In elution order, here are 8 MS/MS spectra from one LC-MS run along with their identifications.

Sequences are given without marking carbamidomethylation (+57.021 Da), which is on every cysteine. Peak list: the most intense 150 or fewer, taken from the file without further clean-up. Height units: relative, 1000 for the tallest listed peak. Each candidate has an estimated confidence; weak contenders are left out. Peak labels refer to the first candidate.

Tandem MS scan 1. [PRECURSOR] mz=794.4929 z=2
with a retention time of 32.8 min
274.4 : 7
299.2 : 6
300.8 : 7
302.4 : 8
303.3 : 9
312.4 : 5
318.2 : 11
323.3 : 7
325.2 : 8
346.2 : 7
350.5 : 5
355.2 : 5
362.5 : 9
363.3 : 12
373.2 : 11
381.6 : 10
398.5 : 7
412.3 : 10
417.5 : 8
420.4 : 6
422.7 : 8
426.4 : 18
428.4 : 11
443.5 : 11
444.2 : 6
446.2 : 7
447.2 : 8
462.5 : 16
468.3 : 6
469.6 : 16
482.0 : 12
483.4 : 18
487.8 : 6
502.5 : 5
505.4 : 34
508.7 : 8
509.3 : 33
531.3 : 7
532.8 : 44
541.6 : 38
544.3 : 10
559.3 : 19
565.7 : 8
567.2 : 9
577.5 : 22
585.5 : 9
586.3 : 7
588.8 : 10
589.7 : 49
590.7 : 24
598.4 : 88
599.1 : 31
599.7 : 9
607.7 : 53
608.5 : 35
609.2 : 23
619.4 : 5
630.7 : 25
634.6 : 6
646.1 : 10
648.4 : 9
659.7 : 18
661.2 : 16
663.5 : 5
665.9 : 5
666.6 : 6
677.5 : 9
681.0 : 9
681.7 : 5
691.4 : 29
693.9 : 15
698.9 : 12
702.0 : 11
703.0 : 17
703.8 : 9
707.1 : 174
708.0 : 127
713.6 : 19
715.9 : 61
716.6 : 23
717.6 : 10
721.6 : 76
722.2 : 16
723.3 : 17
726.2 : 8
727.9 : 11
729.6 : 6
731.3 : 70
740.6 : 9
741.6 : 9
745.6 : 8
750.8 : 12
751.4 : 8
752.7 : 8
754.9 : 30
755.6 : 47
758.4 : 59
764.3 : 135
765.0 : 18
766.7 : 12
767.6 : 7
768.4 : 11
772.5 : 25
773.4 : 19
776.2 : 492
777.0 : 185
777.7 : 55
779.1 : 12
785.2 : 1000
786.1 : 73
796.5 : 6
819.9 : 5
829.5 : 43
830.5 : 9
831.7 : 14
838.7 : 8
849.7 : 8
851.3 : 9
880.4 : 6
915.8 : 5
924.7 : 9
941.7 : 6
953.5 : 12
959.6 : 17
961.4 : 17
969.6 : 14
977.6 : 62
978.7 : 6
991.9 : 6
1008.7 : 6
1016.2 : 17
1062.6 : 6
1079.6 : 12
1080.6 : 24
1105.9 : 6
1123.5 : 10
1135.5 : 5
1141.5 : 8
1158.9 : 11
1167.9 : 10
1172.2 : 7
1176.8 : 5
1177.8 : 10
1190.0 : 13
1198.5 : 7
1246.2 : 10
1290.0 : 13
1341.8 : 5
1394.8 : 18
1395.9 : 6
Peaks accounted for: 509.3 is y4+, 691.4 is b7-NH3+, 721.6 is b14++, 785.2 is precursor-H2O++, 977.6 is y9+, 978.7 is y9+ isotope
Top candidate: GQILAKPGSVKPHKK (confident)
Precursor mass error: +5.8 ppm; Species: Rhizobium leguminosarum; Precursor neutral mass: 1586.971 Da

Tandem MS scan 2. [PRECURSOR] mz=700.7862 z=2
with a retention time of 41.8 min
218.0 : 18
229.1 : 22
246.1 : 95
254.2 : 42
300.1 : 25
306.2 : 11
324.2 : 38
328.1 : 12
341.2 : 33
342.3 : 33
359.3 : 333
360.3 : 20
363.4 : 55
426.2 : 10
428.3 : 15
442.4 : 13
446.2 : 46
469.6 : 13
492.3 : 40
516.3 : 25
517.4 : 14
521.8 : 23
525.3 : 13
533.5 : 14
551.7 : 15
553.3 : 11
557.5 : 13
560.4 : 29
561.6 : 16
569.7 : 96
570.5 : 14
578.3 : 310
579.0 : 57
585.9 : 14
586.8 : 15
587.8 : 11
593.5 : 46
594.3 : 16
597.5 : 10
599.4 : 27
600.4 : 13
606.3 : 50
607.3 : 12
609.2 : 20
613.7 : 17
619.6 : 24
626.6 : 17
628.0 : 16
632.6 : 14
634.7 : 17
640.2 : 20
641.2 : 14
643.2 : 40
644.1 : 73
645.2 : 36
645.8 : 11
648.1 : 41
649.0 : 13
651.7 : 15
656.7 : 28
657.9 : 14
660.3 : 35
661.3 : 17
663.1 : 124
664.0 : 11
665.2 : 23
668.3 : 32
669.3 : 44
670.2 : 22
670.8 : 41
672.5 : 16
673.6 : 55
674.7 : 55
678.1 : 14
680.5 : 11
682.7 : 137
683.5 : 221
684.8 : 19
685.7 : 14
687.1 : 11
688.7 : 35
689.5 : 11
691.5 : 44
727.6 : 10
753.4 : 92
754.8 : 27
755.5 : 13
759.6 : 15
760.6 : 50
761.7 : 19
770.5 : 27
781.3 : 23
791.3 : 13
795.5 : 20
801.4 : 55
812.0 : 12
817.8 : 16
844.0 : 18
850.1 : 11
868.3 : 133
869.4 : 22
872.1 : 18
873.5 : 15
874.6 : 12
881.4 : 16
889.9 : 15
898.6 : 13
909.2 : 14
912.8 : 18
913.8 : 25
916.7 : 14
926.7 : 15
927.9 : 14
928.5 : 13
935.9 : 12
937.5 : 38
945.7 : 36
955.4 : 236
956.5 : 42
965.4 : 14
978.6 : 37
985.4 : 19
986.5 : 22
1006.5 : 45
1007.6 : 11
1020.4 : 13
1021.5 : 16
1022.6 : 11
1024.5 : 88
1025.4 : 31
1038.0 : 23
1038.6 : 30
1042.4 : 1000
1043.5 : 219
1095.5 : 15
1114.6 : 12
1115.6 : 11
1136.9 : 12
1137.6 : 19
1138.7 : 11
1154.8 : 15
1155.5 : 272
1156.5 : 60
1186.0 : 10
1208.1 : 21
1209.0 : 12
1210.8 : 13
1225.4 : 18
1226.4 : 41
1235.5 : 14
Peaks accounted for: 229.1 is b2-NH3+, 246.1 is b2+, 341.2 is b3-H2O+, 342.3 is b3-NH3+, 359.3 is b3+, 360.3 is b3+ isotope, 363.4 is y3+, 446.2 is b4+, 492.3 is y4+, 516.3 is b5-NH3+, 521.8 is y9++, 578.3 is y10++, 606.3 is y5+, 607.3 is y5+ isotope, 753.4 is y6+, 868.3 is y7+, 869.4 is y7+ isotope, 955.4 is y8+, 956.5 is y8+ isotope, 1024.5 is y9-H2O+, 1042.4 is y9+, 1043.5 is y9+ isotope, 1155.5 is y10+, 1156.5 is y10+ isotope, 1226.4 is b11+
Top candidate: NMISSDM[+15.9949]NEGMR (confident)
Precursor mass error: +3.4 ppm; Precursor neutral mass: 1399.558 Da

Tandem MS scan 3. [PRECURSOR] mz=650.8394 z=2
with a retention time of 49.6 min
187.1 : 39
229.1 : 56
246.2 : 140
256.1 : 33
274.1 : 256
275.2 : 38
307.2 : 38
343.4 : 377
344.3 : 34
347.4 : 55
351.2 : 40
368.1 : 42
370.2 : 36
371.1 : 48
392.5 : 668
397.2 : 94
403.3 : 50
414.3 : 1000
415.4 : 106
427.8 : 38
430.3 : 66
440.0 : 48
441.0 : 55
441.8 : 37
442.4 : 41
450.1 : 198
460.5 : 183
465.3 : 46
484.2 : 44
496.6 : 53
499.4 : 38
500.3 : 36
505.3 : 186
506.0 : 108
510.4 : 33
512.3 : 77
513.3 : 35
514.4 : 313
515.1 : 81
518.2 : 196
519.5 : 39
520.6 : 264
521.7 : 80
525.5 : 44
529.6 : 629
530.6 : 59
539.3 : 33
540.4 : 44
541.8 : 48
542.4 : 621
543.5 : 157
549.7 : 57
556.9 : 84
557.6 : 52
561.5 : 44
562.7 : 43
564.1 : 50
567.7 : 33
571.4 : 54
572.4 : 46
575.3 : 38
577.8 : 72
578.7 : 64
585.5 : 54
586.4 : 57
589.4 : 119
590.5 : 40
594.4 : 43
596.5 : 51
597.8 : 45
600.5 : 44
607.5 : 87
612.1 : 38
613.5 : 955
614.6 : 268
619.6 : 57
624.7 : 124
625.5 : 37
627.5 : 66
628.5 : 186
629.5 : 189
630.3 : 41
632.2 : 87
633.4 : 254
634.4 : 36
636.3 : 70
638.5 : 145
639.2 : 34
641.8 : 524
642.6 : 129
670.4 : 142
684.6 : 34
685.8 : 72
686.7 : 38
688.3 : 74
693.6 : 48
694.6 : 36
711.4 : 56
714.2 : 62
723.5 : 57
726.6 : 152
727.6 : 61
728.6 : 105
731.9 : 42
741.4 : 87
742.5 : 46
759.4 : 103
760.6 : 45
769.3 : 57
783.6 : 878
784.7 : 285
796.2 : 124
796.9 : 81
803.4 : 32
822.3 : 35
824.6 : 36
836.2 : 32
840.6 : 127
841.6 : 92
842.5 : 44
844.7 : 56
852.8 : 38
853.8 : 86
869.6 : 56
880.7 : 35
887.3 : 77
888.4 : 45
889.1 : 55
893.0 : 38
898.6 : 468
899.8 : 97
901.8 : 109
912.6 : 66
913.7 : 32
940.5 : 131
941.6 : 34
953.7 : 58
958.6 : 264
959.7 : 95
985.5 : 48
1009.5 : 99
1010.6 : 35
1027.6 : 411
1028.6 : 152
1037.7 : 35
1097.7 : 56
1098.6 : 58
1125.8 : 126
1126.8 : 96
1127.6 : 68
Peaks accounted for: 246.2 is y2+ or a2+, 256.1 is b2-H2O+, 274.1 is b2+, 343.4 is y3+, 392.5 is y8++, 403.3 is b3+, 414.3 is y4+, 415.4 is y4+ isotope, 450.1 is y9++, 514.4 is y10++, 518.2 is b4+, 542.4 is y5+, 543.5 is y5+ isotope, 575.3 is b5+, 607.5 is y11++, 613.5 is y6+, 614.6 is y6+ isotope, 641.8 is precursor-H2O++, 670.4 is b6-H2O+, 688.3 is b6+, 726.6 is y7+, 727.6 is y7+ isotope, 741.4 is b7-H2O+, 742.5 is b7-H2O+ isotope, 759.4 is b7+, 783.6 is y8+, 784.7 is y8+ isotope, 898.6 is y9+, 899.8 is y9+ isotope, 940.5 is b9-H2O+, 958.6 is b9+, 959.7 is b9+ isotope, 1027.6 is y10+, 1028.6 is y10+ isotope, 1037.7 is b10-H2O+
Top candidate: SWEDGLAKAPAR (confident)
Precursor mass error: +5.5 ppm; Precursor neutral mass: 1299.664 Da

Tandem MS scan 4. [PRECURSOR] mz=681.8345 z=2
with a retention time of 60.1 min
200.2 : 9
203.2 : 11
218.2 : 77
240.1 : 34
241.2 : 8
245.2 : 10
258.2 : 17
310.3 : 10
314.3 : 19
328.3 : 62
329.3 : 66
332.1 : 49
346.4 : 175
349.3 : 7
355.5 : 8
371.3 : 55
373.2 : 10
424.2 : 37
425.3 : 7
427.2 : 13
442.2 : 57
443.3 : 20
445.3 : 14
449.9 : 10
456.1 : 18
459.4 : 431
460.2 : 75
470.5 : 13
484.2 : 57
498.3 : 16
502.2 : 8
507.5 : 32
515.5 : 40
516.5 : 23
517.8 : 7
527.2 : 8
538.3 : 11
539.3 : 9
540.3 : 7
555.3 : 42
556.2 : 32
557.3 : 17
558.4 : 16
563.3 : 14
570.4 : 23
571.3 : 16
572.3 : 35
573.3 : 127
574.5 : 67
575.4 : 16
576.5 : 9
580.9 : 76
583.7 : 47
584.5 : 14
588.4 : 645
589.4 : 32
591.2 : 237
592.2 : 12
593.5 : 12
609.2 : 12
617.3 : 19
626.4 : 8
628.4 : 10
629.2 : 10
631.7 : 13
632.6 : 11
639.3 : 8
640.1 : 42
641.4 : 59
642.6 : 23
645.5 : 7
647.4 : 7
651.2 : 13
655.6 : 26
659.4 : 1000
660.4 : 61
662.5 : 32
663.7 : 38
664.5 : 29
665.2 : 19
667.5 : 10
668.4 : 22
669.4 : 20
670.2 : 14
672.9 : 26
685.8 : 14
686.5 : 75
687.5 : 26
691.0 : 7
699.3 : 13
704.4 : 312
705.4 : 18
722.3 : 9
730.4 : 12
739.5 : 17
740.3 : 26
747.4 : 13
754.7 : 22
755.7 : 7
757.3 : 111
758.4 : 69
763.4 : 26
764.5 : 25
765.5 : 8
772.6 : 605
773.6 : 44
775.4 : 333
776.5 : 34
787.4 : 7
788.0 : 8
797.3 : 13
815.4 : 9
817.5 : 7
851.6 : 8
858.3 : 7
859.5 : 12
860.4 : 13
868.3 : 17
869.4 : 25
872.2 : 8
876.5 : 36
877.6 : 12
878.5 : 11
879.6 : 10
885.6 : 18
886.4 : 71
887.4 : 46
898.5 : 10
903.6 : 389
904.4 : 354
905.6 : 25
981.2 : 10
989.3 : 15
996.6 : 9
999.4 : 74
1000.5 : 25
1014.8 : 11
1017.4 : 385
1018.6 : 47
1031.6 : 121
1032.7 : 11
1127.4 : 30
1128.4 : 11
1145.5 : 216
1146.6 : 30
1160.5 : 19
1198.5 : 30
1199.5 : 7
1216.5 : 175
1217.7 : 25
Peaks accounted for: 218.2 is y2+, 328.3 is y3-H2O+, 329.3 is y3-NH3+, 332.1 is b3+, 346.4 is y3+, 442.2 is b4-H2O+, 443.3 is b4-H2O+ isotope, 459.4 is y4+, 460.2 is b4+, 570.4 is y5-H2O+, 573.3 is b5-H2O+, 580.9 is y10++, 588.4 is y5+, 589.4 is y5+ isotope, 591.2 is b5+, 592.2 is b5+ isotope, 641.4 is y6-H2O+, 659.4 is y6+, 660.4 is y6+ isotope, 672.9 is precursor-H2O++, 704.4 is b6+, 705.4 is b6+ isotope, 757.3 is b7-H2O+, 772.6 is y7+, 773.6 is y7+ isotope, 775.4 is b7+, 776.5 is b7+ isotope, 886.4 is b8-H2O+, 903.6 is y8+, 999.4 is b9-H2O+, 1017.4 is b9+, 1018.6 is b9+ isotope, 1031.6 is y9+, 1032.7 is y9+ isotope, 1145.5 is b10+, 1146.6 is b10+ isotope, 1216.5 is b11+, 1217.7 is b11+ isotope
Top candidate: SDEQMLAELQAK (confident)
Precursor mass error: +3.5 ppm; Species: Rhizobium leguminosarum; Precursor neutral mass: 1361.654 Da

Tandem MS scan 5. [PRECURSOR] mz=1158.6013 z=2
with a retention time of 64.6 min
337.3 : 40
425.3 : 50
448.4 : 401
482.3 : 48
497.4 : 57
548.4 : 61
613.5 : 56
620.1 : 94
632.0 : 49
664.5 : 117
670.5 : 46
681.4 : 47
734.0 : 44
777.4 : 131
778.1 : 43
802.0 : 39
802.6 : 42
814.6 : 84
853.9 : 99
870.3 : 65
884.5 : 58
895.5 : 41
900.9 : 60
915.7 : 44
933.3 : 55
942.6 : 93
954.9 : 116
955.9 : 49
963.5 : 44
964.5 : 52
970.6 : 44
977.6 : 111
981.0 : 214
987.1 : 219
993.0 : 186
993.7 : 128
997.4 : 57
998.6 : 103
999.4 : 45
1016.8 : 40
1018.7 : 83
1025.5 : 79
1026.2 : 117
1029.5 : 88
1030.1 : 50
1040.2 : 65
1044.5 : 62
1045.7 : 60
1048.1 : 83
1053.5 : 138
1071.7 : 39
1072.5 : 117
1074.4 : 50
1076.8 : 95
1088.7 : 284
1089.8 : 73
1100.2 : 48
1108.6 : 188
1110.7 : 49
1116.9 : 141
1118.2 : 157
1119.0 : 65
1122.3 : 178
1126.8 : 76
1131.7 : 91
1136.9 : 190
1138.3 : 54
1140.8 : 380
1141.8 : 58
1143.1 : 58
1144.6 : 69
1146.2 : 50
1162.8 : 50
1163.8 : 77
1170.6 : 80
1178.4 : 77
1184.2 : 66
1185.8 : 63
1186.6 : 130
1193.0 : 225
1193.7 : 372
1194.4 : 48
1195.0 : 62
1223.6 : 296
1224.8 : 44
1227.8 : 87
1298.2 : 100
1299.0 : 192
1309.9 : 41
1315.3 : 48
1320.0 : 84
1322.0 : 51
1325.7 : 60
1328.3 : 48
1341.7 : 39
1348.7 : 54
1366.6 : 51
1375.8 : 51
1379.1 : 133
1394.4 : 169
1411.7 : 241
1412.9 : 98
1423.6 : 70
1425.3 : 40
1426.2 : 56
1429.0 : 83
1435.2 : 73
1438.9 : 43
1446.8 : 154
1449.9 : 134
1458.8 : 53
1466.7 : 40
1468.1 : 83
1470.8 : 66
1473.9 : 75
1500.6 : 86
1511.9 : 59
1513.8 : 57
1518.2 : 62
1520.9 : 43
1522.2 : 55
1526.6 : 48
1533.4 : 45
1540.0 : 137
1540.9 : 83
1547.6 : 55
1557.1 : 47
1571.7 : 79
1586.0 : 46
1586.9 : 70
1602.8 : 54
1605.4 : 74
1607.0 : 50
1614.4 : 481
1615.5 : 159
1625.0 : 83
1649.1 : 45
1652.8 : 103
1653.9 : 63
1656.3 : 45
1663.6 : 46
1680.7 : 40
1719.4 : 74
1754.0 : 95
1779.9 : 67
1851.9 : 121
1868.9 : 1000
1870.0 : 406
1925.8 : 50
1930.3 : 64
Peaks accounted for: 448.4 is y4+, 664.5 is y6+, 777.4 is y7+, 970.6 is a9+, 998.6 is b9+, 1018.7 is y9+, 1299.0 is b12+, 1411.7 is b13+, 1412.9 is b13+ isotope, 1446.8 is y14+, 1540.0 is b14+, 1540.9 is b14+ isotope, 1625.0 is a15+, 1652.8 is b15+, 1653.9 is b15+ isotope, 1754.0 is b16+, 1851.9 is b17-NH3+, 1868.9 is b17+, 1870.0 is b17+ isotope
Top candidate: ILETQERGAGNEIQLTDGMLK (confident)
Precursor mass error: +3.9 ppm; Species: Rhizobium leguminosarum; Precursor neutral mass: 2315.188 Da

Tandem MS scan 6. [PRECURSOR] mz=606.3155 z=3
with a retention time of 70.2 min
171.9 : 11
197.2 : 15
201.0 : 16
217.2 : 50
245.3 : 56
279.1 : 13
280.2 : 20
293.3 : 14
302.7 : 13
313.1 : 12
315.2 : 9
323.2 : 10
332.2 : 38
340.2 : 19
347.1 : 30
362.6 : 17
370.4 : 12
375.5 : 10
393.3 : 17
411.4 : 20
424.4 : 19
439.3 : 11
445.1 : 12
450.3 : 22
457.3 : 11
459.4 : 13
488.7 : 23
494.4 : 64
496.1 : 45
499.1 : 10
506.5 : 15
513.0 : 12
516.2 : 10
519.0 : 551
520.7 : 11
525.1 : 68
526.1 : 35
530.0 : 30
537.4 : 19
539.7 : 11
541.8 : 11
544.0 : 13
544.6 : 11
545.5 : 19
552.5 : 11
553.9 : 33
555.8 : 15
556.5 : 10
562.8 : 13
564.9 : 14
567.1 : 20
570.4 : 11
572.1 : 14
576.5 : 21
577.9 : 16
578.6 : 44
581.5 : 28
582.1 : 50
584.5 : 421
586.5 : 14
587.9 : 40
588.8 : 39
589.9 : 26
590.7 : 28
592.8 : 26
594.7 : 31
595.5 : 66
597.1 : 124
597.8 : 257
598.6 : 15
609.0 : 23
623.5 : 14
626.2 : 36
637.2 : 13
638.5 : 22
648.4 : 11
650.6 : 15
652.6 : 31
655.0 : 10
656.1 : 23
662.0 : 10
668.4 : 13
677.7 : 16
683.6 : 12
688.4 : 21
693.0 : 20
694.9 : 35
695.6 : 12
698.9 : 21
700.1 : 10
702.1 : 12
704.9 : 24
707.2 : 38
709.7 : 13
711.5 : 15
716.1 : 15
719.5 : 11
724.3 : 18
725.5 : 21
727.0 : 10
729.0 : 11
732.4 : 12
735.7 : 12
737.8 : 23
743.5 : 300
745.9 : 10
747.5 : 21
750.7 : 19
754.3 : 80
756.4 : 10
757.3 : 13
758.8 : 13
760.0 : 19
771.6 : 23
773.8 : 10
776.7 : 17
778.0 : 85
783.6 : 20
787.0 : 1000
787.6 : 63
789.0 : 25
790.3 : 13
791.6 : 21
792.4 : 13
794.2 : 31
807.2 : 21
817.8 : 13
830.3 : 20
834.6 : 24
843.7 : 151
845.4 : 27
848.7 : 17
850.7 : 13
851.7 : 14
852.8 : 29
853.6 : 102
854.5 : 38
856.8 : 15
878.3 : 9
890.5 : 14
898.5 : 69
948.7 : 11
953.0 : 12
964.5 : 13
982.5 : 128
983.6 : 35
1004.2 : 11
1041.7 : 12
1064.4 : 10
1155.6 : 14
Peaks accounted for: 217.2 is a2+, 245.3 is b2+, 332.2 is b3+, 347.1 is y3+, 519.0 is y14-H2O+++, 694.9 is y12++, 743.5 is y13++, 787.0 is y14++, 843.7 is y15++
Top candidate: MLSPLILGTDHYETAR (confident)
Precursor mass error: +3.2 ppm; Species: Phaseolus vulgaris; Precursor neutral mass: 1815.925 Da

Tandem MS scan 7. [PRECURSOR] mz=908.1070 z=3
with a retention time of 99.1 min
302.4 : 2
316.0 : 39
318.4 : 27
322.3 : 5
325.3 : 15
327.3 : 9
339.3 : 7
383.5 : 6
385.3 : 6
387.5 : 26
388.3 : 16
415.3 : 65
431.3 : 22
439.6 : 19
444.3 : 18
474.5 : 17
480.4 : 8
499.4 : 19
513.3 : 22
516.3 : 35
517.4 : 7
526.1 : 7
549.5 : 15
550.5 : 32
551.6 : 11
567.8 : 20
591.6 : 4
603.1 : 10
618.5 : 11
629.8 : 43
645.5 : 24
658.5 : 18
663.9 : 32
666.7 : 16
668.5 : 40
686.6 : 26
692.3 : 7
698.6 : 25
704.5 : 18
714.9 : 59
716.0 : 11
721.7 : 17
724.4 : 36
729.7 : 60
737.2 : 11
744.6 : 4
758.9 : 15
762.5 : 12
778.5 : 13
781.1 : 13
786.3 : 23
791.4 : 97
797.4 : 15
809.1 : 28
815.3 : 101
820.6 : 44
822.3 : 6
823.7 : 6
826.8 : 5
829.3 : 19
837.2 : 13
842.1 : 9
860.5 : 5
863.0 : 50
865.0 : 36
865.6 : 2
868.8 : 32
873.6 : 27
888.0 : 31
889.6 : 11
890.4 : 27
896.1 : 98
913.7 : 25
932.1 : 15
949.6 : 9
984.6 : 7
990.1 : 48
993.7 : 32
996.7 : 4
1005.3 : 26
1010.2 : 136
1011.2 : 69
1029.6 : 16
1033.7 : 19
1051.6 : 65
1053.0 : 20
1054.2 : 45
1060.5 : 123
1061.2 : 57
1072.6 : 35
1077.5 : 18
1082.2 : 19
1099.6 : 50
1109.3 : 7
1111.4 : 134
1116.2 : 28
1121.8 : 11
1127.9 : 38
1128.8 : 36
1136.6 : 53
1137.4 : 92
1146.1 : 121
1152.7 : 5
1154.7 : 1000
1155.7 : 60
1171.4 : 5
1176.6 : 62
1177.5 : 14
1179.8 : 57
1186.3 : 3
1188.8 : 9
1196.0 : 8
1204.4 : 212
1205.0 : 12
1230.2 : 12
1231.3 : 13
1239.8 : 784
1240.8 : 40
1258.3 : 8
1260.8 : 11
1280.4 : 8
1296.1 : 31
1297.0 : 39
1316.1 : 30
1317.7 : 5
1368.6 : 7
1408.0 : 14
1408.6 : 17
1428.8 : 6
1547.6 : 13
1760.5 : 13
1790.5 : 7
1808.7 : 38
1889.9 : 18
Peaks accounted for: 316.0 is b3+, 415.3 is b4+, 629.8 is y11++, 714.9 is y13++, 1010.2 is y18++, 1051.6 is y19-H2O++, 1060.5 is y19++, 1111.4 is y20++, 1154.7 is y21++, 1204.4 is y22++, 1239.8 is y23++, 1296.1 is y24++
Top candidate: MIAVSTTCMAEVIGDDLHGFIENAK (confident)
Precursor mass error: +6.6 ppm; Species: Rhizobium leguminosarum; Precursor neutral mass: 2721.299 Da

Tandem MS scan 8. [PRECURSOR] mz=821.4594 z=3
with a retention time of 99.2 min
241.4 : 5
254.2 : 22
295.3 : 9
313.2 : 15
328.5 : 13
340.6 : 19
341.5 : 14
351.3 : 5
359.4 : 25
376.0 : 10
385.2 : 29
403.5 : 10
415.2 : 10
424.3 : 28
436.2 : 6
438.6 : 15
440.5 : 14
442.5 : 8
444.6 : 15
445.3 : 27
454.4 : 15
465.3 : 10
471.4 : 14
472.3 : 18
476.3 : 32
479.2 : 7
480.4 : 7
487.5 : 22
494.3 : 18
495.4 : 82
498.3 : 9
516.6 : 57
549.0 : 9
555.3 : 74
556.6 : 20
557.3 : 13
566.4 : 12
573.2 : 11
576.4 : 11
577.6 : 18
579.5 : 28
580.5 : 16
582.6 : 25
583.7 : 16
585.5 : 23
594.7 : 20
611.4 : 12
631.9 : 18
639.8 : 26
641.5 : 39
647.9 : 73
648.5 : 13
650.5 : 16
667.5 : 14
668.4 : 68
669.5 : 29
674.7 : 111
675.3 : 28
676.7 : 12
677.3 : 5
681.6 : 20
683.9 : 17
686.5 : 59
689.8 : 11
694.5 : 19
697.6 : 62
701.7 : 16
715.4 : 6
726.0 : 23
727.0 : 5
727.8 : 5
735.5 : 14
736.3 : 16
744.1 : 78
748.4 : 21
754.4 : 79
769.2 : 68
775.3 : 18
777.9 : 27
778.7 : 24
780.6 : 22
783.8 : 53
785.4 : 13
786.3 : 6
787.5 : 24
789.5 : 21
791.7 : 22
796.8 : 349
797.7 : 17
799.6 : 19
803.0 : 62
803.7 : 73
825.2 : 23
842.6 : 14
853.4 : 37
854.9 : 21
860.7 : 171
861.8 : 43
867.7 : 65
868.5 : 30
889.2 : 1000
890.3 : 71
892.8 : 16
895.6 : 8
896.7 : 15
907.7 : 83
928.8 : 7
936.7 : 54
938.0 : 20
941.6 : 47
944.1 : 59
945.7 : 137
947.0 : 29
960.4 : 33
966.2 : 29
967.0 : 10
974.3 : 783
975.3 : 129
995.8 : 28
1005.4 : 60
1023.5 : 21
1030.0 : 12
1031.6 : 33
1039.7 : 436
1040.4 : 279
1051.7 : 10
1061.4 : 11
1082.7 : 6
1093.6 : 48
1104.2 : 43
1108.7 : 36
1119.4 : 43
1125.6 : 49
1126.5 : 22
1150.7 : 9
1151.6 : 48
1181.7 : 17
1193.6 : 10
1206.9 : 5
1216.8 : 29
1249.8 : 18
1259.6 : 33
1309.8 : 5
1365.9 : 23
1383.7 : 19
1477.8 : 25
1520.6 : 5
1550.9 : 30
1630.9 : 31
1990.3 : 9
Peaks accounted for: 254.2 is b3-H2O+, 555.3 is b6-H2O+, 582.6 is y5+, 641.5 is b14++, 686.5 is b7+, 697.6 is y6+, 754.4 is y7+, 796.8 is y15++, 825.2 is y16++, 860.7 is y17++, 867.7 is y8+, 868.5 is y8+ isotope, 889.2 is y18++, 945.7 is y19++, 974.3 is y20++, 995.8 is y9+, 1005.4 is b21++, 1039.7 is y21++
Top candidate: LTGIMGLGAGPLSLVSQIGDQIGHK (confident)
Precursor mass error: +8.2 ppm; Precursor neutral mass: 2461.356 Da

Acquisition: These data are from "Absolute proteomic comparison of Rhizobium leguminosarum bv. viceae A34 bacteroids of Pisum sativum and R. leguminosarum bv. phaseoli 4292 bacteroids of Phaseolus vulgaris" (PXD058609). Bacteroids purified from nodules, proteins acetone-precipitated, reduced, alkylated, digested with trypsin/Lys-C, spiked with Hi3 Phos B standard; nanoACQUITY UPLC 100 min gradient, LTQ-Orbitrap. The digestion used trypsin. Tandem mass spectra were obtained on LTQ Orbitrap by means of CID fragmentation. Fragment tolerance: 0.5 m/z.